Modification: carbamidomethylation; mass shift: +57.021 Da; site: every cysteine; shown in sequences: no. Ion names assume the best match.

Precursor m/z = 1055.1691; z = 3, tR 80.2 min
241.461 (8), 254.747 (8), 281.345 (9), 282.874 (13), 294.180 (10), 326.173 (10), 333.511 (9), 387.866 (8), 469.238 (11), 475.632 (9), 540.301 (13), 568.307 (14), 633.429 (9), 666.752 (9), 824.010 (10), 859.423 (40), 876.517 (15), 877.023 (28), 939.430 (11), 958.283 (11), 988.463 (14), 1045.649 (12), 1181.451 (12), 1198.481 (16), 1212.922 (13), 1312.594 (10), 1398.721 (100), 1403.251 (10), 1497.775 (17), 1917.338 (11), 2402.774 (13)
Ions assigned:
859.423,y8
988.463,y9 +E
1398.721,y13
1497.775,y14 +V
1198.481,b11
1181.451,b11-NH3
326.173,internal VEP
469.238,internal PASNV
540.301,internal PITVE
568.307,internal PASNVV
Candidate: QMSGRSDSDFSPASNVVPITVEPTQNSANK
Posterior probability: 0.60
Neutral mass: 3162.485 Da

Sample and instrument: Sampled organism(s): Sparus aurata. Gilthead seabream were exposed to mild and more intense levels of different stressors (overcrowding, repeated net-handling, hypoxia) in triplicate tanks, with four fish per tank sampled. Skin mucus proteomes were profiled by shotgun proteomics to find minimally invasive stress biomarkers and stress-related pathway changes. Sample details: material: skin mucus; treatment: hypoxia. Proteins were cut into peptides with trypsin. Which instrument? Q Exactive.